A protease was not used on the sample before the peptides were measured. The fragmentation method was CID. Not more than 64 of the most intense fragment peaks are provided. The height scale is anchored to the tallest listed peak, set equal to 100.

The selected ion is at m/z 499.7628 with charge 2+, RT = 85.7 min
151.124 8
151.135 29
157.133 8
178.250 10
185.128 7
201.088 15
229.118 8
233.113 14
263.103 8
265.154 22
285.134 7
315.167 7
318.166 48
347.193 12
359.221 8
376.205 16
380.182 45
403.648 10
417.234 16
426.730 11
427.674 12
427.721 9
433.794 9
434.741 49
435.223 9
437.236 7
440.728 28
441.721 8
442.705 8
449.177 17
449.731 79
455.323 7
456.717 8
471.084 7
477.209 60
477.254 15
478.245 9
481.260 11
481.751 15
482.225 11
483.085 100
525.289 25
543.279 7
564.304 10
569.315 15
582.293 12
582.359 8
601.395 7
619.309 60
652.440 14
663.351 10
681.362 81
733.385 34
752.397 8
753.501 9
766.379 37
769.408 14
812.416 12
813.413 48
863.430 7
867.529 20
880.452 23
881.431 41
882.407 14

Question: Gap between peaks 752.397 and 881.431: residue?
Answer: Spacing 129.034 -> glutamate (E), residue mass 129.043.

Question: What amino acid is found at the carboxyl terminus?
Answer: Valine (V).

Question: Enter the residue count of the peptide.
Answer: A total of 9 residues.

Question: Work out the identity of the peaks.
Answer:
229.118	y2-H2O+
318.166	y3+
417.234	y4+
435.223	b4+
564.304	y5+
582.293	b5+
663.351	b6-H2O+
681.362	b6+
752.397	b7+
812.416	y7+
863.430	b8-H2O+
881.431	b8+

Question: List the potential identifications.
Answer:
1. SVFTFVAEV | 99%

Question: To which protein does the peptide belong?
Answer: Protein lifeguard 1 (GRINA, Q7Z429), residues 181 to 189.

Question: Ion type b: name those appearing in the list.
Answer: b4, b5, b6, b7 and b8.

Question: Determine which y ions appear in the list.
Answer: y3, y4, y5 and y7.

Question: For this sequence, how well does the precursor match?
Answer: Calc. m/z 499.7633, error -1.0 ppm.